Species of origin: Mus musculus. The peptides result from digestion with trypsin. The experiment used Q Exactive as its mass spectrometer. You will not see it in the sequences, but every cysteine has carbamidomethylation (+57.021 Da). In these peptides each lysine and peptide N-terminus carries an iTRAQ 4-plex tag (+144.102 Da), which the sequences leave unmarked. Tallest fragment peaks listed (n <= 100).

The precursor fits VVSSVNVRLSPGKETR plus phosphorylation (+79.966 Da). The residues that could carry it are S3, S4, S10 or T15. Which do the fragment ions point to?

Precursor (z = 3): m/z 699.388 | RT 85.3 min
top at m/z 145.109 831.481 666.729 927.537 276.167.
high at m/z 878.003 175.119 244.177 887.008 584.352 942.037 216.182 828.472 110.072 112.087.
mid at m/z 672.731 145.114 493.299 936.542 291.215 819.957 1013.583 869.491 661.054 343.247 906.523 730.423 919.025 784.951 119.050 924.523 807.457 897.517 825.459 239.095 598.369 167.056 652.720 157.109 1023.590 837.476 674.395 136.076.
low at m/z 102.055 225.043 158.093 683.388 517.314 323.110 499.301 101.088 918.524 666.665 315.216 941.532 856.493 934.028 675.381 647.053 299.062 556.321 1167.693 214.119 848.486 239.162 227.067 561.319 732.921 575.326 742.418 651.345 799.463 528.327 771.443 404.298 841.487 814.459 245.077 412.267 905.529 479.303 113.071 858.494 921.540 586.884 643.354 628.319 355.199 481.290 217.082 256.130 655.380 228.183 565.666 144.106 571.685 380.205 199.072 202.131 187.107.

Judged by y2 at 276.167 and y6 at 831.481, the fit is to S10 and not to T15. The ions b8²⁺ at 493.299, b4 at 517.314 and b6 at 730.423 fit S10 and not S4. The site that agrees with b8²⁺ at 493.299, b4 at 517.314 and b6 at 730.423 is S10 and not S3. Result: site S10, VVSSVNVRLS(+79.97)PGKETR.

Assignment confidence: 99%
Annotated peaks:
102.06 E immonium
112.09 R-NH3 immonium
145.11 cleaved tag
157.11 y1-H2O
158.09 y1-NH3
175.12 y1
187.11 VS internal
214.12 VN internal
216.18 a1
244.18 b1
276.17 y2
343.25 b2
412.27 b3-H2O
493.30 b8²⁺
499.30 b4-H2O
517.31 b4
556.32 PGKE internal
584.35 b10-H3PO4²⁺
598.37 b5-H2O
666.73 p-H3PO4³⁺
730.42 b6
784.95 y13-H3PO4²⁺
814.46 y6-NH3
828.47 y14-H3PO4²⁺
831.48 y6
837.48 b13-H2O²⁺
878.00 y15-H3PO4²⁺
1013.58 y8-H3PO4
1167.69 b10-H3PO4